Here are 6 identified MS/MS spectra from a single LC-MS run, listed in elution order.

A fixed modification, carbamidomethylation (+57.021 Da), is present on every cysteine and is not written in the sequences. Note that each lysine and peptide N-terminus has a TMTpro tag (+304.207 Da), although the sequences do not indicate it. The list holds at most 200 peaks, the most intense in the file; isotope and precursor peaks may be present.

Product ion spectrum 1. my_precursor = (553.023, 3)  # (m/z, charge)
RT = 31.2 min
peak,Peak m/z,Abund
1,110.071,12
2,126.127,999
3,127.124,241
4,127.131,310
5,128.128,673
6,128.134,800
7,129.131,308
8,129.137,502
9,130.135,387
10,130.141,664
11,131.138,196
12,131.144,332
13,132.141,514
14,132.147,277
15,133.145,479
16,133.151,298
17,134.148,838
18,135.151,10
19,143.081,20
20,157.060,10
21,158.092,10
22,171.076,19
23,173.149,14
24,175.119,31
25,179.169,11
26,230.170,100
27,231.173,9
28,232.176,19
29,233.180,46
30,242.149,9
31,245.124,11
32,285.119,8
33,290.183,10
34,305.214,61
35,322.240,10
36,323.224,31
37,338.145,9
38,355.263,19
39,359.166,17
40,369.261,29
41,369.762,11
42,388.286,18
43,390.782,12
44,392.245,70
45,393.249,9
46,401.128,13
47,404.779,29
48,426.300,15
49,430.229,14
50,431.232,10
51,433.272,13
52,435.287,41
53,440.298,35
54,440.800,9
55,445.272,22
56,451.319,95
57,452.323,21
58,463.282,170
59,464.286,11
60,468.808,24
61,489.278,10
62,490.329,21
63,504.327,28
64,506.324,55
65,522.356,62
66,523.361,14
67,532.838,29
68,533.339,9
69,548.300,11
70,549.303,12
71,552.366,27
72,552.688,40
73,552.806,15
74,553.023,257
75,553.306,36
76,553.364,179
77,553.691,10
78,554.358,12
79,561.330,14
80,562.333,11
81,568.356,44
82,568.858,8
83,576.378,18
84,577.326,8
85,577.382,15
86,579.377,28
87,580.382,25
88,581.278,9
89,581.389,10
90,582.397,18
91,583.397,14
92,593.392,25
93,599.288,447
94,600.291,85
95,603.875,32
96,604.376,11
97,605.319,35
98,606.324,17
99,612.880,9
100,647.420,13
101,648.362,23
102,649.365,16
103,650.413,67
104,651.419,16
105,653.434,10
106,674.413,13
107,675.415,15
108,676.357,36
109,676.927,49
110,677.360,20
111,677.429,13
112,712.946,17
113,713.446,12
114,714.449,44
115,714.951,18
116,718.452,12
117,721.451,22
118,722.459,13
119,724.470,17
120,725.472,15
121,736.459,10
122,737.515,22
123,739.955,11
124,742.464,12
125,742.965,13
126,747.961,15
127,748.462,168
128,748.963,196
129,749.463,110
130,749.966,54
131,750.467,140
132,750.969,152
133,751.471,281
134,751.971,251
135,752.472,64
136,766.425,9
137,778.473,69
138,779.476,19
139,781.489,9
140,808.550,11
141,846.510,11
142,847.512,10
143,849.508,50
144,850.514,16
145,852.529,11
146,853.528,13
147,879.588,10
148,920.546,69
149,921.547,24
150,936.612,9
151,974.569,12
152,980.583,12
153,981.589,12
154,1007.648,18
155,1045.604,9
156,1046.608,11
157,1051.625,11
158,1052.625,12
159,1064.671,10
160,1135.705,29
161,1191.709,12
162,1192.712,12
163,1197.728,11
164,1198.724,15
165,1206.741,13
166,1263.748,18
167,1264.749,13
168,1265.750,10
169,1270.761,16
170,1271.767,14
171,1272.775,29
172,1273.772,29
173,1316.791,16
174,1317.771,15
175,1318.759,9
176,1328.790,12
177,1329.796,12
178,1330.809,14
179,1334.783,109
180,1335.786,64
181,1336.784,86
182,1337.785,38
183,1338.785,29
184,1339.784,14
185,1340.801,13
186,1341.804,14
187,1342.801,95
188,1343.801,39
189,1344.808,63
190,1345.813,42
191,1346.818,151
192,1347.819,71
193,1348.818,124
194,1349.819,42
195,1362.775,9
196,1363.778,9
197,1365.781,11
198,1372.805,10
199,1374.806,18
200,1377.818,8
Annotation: 451.319: y1 +K, 522.356: y2 +A, 593.392: y3 +A, 650.413: y4 +G, 721.451: y5 +A, 778.473: y6 +G, 849.508: y7 +A, 920.546: y8 +A, 737.515: b1 +K, 369.261: b1²⁺, 808.550: b2 +A, 404.779: b2²⁺, 879.588: b3 +A, 440.298: b3²⁺, 936.612: b4 +G, 468.808: b4²⁺, 1007.648: b5 +A, 504.327: b5²⁺, 1064.671: b6 +G, 532.838: b6²⁺, 1135.705: b7 +A, 568.356: b7²⁺, 1206.741: b8 +A, 603.875: b8²⁺, 553.023: parent³⁺, 305.214: cleaved tag, 126.127: tag reporter, 127.124: tag reporter, 127.131: tag reporter, 128.128: tag reporter, 128.134: tag reporter, 129.131: tag reporter, 129.137: tag reporter, 130.135: tag reporter, 130.141: tag reporter, 131.138: tag reporter, 131.144: tag reporter, 132.141: tag reporter, 132.147: tag reporter, 133.145: tag reporter, 133.151: tag reporter, 134.148: tag reporter, 135.151: tag reporter, 369.762: b1²⁺+i, 440.800: b3²⁺+i, 452.323: y1+i, 523.361: y2+i, 533.339: b6²⁺+i, 568.858: b7²⁺+i, 604.376: b8²⁺+i, 651.419: y4+i, 722.459: y5+i, 779.476: y6+i, 850.514: y7+i, 921.547: y8+i
Call: KAAGAGAAK
Reliability: 99%
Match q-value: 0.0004

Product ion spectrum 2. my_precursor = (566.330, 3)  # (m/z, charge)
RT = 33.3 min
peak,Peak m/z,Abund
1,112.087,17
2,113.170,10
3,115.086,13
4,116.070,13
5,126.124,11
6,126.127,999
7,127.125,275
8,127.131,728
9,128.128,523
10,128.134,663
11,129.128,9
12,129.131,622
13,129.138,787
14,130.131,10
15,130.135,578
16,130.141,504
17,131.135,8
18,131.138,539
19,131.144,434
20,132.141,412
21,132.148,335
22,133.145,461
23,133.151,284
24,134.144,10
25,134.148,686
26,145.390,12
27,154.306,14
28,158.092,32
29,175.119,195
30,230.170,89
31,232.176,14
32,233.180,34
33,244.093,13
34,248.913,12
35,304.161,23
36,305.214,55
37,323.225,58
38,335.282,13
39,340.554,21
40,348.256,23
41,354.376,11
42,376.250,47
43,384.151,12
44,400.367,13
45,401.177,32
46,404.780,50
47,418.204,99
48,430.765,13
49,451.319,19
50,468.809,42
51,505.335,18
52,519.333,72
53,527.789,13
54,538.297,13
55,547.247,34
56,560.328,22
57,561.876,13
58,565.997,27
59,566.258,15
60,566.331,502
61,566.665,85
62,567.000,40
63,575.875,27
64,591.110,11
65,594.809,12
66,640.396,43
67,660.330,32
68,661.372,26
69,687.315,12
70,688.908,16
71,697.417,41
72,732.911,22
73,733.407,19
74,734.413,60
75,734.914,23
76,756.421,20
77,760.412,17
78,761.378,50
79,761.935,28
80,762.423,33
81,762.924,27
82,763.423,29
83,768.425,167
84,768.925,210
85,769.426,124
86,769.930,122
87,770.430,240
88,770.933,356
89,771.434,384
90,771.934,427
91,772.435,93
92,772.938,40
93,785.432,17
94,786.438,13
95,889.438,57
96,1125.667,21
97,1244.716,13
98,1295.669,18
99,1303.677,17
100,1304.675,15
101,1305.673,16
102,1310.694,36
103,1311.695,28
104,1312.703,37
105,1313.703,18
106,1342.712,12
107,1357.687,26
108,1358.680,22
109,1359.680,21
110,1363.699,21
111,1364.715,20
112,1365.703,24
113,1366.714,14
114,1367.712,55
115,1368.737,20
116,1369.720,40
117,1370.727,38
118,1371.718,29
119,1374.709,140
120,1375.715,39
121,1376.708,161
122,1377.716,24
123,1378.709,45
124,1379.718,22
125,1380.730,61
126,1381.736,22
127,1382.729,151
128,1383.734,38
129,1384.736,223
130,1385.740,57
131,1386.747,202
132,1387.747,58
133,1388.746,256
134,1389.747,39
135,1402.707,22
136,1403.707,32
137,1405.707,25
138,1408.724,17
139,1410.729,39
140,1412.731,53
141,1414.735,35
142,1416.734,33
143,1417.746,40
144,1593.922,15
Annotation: 175.119: y1 +R, 304.161: y2 +E, 418.204: y3 +N, 547.247: y4 +E, 660.330: y5 +L, 761.378: y6 +T, 889.438: y7 +Q, 661.372: y8²⁺ +K, 376.250: b1 +A, 404.780: b2²⁺ +K, 468.809: b3²⁺ +Q, 519.333: b4²⁺ +T, 575.875: b5²⁺ +L, 640.396: b6²⁺ +E, 697.417: b7²⁺ +N, 761.935: b8²⁺ +E, 158.092: y1-NH3, 401.177: y3-NH3, 688.908: b7-NH3²⁺, 348.256: a1, 560.328: parent-H2O³⁺, 566.331: parent³⁺, 112.087: R-NH3 immonium, 305.214: cleaved tag, 126.124: tag reporter, 126.127: tag reporter, 127.125: tag reporter, 127.131: tag reporter, 128.128: tag reporter, 128.134: tag reporter, 129.128: tag reporter, 129.131: tag reporter, 129.138: tag reporter, 130.131: tag reporter, 130.135: tag reporter, 130.141: tag reporter, 131.135: tag reporter, 131.138: tag reporter, 131.144: tag reporter, 132.141: tag reporter, 132.148: tag reporter, 133.145: tag reporter, 133.151: tag reporter, 134.144: tag reporter, 134.148: tag reporter, 566.665: parent³⁺+i, 567.000: parent³⁺+2i
Call: AKQTLENER
Reliability: 99%
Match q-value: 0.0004

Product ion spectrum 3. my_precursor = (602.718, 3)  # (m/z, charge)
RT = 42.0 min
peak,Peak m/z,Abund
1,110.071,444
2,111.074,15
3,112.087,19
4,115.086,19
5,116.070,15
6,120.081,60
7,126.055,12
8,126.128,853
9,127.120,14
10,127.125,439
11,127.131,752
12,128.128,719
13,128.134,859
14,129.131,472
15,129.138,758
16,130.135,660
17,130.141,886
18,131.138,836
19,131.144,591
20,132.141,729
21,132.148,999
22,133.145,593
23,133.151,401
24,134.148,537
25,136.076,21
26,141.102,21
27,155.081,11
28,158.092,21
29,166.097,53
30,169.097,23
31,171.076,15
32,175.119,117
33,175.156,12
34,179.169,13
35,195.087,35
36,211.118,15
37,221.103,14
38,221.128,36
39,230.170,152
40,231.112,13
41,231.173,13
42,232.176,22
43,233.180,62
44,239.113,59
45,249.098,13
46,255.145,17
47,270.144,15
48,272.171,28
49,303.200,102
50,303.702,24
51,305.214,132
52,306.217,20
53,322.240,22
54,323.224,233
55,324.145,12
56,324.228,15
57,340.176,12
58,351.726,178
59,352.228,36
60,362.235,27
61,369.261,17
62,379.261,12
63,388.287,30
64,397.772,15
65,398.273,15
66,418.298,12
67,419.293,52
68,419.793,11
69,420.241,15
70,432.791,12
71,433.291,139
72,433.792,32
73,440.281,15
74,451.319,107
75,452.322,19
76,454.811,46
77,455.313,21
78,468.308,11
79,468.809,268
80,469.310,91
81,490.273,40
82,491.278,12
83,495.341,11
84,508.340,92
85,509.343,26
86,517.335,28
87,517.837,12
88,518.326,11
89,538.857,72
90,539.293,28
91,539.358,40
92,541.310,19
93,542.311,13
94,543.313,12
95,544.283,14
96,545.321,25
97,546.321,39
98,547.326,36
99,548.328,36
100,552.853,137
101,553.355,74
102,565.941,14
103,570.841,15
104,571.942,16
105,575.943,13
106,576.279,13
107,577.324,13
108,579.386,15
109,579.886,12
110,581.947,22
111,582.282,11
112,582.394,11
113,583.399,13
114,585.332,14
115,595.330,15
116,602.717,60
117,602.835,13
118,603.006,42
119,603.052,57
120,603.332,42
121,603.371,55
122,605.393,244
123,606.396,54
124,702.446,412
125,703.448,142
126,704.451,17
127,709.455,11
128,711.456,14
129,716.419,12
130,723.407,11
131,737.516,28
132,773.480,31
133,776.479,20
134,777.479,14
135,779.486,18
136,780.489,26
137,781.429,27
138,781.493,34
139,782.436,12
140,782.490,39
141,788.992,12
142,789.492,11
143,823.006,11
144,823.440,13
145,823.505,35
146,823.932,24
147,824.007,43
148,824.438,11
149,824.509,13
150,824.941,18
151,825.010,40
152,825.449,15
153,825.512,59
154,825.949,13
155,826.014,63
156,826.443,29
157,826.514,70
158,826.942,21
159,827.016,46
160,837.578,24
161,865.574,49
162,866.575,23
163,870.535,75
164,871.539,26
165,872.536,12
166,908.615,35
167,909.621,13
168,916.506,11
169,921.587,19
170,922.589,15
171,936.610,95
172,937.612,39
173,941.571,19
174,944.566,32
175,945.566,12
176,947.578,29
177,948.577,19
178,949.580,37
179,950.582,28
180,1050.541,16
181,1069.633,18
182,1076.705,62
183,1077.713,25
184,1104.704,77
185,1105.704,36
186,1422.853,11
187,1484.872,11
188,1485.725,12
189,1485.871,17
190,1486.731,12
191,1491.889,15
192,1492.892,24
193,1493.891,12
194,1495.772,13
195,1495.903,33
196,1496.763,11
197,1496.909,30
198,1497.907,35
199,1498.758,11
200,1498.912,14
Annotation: 451.319: y1 +K, 508.340: y2 +G, 605.393: y3 +P, 303.200: y3²⁺, 702.446: y4 +P, 351.726: y4²⁺, 773.480: y5 +A, 870.535: y6 +P, 941.571: y7 +A, 1069.633: y9 +GA, 737.516: b1 +K, 369.261: b1²⁺, 397.772: b2²⁺ +G, 865.574: b3 +A, 433.291: b3²⁺, 936.610: b4 +A, 468.809: b4²⁺, 517.335: b5²⁺ +P, 1104.704: b6 +A, 552.853: b6²⁺, 837.578: a3, 908.615: a4, 1076.705: a6, 602.717: parent³⁺, 141.102: internal AP-CO, 155.081: internal PG, 169.097: internal AP, 305.214: cleaved tag, 126.128: tag reporter, 127.120: tag reporter, 127.125: tag reporter, 127.131: tag reporter, 128.128: tag reporter, 128.134: tag reporter, 129.131: tag reporter, 129.138: tag reporter, 130.135: tag reporter, 130.141: tag reporter, 131.138: tag reporter, 131.144: tag reporter, 132.141: tag reporter, 132.148: tag reporter, 133.145: tag reporter, 133.151: tag reporter, 134.148: tag reporter, 303.702: y3²⁺+i, 306.217: cleaved tag+i, 352.228: y4²⁺+i, 398.273: b2²⁺+i, 433.792: b3²⁺+i, 452.322: y1+i, 469.310: b4²⁺+i, 509.343: y2+i, 517.837: b5²⁺+i, 553.355: b6²⁺+i, 603.052: parent³⁺+i, 606.396: y3+i, 703.448: y4+i, 704.451: y4+2i, 866.575: b3+i, 871.539: y6+i, 872.536: y6+2i, 909.621: a4+i, 937.612: b4+i, 1077.713: a6+i, 1105.704: b6+i
Call: KGAAPAPPGK
Reliability: 99%
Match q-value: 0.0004

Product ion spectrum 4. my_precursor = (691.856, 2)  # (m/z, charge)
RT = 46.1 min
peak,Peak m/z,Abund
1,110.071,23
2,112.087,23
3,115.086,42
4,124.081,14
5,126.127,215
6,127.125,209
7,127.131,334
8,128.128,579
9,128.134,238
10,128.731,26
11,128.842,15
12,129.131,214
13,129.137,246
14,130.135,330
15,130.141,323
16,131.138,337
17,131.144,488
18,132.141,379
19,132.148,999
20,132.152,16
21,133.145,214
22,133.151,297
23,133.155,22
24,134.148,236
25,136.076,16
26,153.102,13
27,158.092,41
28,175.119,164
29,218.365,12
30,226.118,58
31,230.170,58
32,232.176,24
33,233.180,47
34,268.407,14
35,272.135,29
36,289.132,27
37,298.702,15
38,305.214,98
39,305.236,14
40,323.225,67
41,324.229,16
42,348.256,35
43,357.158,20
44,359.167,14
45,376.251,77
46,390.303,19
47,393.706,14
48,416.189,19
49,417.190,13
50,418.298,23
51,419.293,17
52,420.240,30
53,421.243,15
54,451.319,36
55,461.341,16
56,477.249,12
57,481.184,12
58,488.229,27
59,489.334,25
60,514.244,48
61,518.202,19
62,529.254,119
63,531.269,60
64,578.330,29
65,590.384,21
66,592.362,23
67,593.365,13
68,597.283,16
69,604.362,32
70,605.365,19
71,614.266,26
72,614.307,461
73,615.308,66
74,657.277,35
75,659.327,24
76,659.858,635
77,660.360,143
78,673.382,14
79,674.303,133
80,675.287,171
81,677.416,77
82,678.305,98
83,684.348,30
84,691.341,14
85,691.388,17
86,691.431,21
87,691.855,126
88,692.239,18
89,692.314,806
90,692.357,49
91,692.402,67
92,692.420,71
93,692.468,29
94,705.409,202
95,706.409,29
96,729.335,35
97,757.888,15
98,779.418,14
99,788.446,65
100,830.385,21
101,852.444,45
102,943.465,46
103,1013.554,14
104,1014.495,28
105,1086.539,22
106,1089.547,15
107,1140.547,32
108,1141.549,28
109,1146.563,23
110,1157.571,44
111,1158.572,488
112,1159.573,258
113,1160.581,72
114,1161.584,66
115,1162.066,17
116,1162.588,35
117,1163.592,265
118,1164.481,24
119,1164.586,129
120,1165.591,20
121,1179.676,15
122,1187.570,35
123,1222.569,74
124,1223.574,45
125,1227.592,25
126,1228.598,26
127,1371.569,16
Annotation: 175.119: y1 +R, 531.269: y4 +PQM, 678.305: y5 +M[Oxidation], 376.251: b1 +A, 489.334: b2 +L, 590.384: b3 +T, 705.409: b4 +D, 852.444: b5 +M[Oxidation], 158.092: y1-NH3, 289.132: y2-NH3, 514.244: y4-NH3, 614.307: y5-CH4SO, 729.335: y6-CH4SO, 830.385: y7-CH4SO, 943.465: y8-CH4SO, 788.446: b5-CH4SO, 1013.554: b7-CH4SO, 348.256: a1, 461.341: a2, 677.416: a4, 659.858: parent-CH4SO²⁺, 691.855: parent²⁺, 112.087: R-NH3 immonium, 305.214: cleaved tag, 126.127: tag reporter, 127.125: tag reporter, 127.131: tag reporter, 128.128: tag reporter, 128.134: tag reporter, 129.131: tag reporter, 129.137: tag reporter, 130.135: tag reporter, 130.141: tag reporter, 131.138: tag reporter, 131.144: tag reporter, 132.141: tag reporter, 132.148: tag reporter, 132.152: tag reporter, 133.145: tag reporter, 133.151: tag reporter, 133.155: tag reporter, 134.148: tag reporter, 615.308: y5-CH4SO+i, 660.360: parent-CH4SO²⁺+i, 692.357: parent²⁺+i, 706.409: b4+i
Call: ALTDM[Oxidation]PQMR
Reliability: 99%
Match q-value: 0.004

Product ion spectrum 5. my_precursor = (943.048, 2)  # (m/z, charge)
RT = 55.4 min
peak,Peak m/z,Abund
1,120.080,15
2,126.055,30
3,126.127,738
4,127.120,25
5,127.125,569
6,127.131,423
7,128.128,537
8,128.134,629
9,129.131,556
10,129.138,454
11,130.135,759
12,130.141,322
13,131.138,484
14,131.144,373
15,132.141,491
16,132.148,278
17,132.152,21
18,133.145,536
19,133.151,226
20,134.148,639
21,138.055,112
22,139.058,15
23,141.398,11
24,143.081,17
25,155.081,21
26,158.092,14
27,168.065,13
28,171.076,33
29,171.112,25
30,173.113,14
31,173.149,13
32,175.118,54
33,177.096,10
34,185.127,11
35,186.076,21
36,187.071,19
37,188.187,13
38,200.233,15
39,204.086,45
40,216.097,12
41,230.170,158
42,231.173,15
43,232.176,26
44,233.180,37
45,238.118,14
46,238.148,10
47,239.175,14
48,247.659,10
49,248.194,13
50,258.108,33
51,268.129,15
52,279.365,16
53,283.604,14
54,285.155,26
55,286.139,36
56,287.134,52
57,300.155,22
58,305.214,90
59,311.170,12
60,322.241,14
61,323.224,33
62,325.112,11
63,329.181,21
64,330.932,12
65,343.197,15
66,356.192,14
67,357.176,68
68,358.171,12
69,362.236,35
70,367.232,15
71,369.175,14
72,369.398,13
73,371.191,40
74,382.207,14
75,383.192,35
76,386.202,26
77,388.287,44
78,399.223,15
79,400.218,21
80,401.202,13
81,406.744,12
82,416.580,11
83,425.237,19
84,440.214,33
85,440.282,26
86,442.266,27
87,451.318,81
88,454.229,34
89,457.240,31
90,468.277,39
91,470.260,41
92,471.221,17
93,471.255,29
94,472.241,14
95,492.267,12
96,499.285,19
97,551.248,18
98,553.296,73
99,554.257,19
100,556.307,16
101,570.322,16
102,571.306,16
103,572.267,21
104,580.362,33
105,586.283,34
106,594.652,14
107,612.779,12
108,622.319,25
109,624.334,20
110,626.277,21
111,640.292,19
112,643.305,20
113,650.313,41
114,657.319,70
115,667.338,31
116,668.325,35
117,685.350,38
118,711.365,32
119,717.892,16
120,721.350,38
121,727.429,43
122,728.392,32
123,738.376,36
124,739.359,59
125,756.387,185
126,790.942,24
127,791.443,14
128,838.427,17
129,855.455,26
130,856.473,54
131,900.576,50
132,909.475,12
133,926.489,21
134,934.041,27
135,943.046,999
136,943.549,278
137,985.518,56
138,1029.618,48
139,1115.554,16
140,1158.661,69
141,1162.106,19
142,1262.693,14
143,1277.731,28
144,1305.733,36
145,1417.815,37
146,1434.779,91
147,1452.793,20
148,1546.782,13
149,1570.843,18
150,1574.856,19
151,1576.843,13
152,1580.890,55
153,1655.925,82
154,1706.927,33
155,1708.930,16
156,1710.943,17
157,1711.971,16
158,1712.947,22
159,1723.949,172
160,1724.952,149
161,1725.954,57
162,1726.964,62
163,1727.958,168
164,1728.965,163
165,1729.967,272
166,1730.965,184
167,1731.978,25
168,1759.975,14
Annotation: 451.318: y1 +K, 580.362: y2 +E, 727.429: y3 +F, 856.473: y4 +E, 985.518: y5 +E, 1417.815: y6 +K, 468.277: b1 +Y, 900.576: b2 +K, 1029.618: b3 +E, 1158.661: b4 +E, 1305.733: b5 +F, 1434.779: b6 +E, 717.892: b6²⁺, 440.282: a1, 1277.731: a5, 934.041: parent-H2O²⁺, 943.046: parent²⁺, 120.080: F immonium, 305.214: cleaved tag, 126.127: tag reporter, 127.120: tag reporter, 127.125: tag reporter, 127.131: tag reporter, 128.128: tag reporter, 128.134: tag reporter, 129.131: tag reporter, 129.138: tag reporter, 130.135: tag reporter, 130.141: tag reporter, 131.138: tag reporter, 131.144: tag reporter, 132.141: tag reporter, 132.148: tag reporter, 132.152: tag reporter, 133.145: tag reporter, 133.151: tag reporter, 134.148: tag reporter, 943.549: parent²⁺+i
Call: YKEEFEK
Reliability: 99%
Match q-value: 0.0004

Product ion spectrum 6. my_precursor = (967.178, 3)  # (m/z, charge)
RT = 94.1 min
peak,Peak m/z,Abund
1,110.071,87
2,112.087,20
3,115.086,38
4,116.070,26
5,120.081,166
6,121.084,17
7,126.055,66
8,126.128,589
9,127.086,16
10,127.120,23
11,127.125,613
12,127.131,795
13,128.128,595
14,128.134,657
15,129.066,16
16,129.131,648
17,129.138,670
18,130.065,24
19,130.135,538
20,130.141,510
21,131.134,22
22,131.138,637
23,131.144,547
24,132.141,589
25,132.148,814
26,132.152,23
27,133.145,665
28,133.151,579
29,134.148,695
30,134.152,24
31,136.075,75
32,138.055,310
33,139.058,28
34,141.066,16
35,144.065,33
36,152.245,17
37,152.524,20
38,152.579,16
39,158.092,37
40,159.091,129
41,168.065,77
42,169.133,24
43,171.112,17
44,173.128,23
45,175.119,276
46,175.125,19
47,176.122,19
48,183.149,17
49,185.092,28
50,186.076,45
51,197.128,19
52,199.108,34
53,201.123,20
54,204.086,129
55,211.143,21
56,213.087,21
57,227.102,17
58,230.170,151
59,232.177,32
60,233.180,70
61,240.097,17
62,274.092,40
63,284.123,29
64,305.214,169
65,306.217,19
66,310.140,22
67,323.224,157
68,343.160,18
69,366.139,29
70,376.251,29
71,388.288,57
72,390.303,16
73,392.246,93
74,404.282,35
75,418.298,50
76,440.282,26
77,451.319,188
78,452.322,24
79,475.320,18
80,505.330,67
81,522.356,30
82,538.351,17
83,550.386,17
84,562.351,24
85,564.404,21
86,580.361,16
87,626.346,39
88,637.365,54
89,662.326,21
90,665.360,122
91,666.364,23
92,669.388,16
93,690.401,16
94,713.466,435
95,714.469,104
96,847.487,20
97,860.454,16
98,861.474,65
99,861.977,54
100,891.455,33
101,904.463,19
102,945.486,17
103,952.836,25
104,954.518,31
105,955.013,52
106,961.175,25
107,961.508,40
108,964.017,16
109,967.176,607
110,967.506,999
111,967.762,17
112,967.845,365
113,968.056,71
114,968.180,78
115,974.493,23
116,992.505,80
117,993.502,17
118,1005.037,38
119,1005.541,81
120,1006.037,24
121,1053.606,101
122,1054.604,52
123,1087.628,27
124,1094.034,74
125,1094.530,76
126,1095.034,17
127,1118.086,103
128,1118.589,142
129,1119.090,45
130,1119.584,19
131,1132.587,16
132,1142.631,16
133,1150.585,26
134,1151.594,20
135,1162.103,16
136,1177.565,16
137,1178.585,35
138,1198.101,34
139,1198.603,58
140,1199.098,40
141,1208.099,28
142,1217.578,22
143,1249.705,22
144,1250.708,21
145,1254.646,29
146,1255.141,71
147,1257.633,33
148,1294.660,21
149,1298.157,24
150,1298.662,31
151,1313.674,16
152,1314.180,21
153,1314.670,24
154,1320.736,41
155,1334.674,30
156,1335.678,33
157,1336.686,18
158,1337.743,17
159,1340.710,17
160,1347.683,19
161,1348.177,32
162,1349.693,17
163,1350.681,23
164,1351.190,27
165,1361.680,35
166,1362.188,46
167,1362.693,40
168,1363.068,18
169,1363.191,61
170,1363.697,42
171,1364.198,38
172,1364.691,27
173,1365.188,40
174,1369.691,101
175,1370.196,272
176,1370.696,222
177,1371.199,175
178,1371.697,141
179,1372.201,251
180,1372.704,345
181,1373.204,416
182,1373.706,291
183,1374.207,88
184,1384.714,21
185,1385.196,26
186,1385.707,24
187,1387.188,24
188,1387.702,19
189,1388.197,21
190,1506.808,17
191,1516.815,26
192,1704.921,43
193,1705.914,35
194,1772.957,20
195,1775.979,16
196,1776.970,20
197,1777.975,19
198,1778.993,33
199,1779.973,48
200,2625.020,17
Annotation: 175.119: y1 +R, 713.466: y7, 1053.606: y10 +PQD, 669.388: y13²⁺ +AGR, 861.474: y16²⁺ +PTW, 954.518: y17²⁺ +W, 1005.037: y18²⁺ +T, 1118.086: y20²⁺ +PE, 1198.101: y21²⁺ +C, 1254.646: y22²⁺ +L, 392.246: b1 +S, 505.330: b2 +L, 665.360: b3 +C, 891.455: b5 +PE, 992.505: b6 +T, 1178.585: b7 +W, 1094.034: b16²⁺, 1313.674: b21²⁺, 158.092: y1-NH3, 1249.705: y12-NH3, 1320.736: y13-NH3, 1506.808: y14-NH3, 1704.921: y16-NH3, 974.493: b6-H2O, 1257.633: b8-H2O, 637.365: a3, 1150.585: a7, 961.175: parent-H2O³⁺, 967.176: parent³⁺, 343.160: internal DGVA, 112.087: R-NH3 immonium, 159.091: W immonium, 305.214: cleaved tag, 126.128: tag reporter, 127.120: tag reporter, 127.125: tag reporter, 127.131: tag reporter, 128.128: tag reporter, 128.134: tag reporter, 129.131: tag reporter, 129.138: tag reporter, 130.135: tag reporter, 130.141: tag reporter, 131.134: tag reporter, 131.138: tag reporter, 131.144: tag reporter, 132.141: tag reporter, 132.148: tag reporter, 132.152: tag reporter, 133.145: tag reporter, 133.151: tag reporter, 134.148: tag reporter, 134.152: tag reporter, 176.122: y1+i, 306.217: cleaved tag+i, 666.364: b3+i, 714.469: y7+i, 861.977: y16²⁺+i, 955.013: y17²⁺+i, 961.508: parent-H2O³⁺+i, 967.506: parent³⁺+i, 967.845: parent³⁺+2i, 968.180: parent³⁺+3i, 993.502: b6+i, 1005.541: y18²⁺+i, 1006.037: y18²⁺+2i, 1054.604: y10+i, 1094.530: b16²⁺+i, 1095.034: b16²⁺+2i, 1118.589: y20²⁺+i, 1119.090: y20²⁺+2i, 1119.584: y20²⁺+3i, 1151.594: a7+i, 1198.603: y21²⁺+i, 1199.098: y21²⁺+2i, 1250.708: y12-NH3+i, 1255.141: y22²⁺+i, 1314.180: b21²⁺+i, 1705.914: y16-NH3+i
Call: SLCPETWPTWAGRPQDGVAVLVR
Reliability: 90%
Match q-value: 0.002

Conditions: The analysed material came from Homo sapiens. Proteins were cut into peptides with trypsin. Which instrument and fragmentation? Orbitrap Exploris 480 and HCD.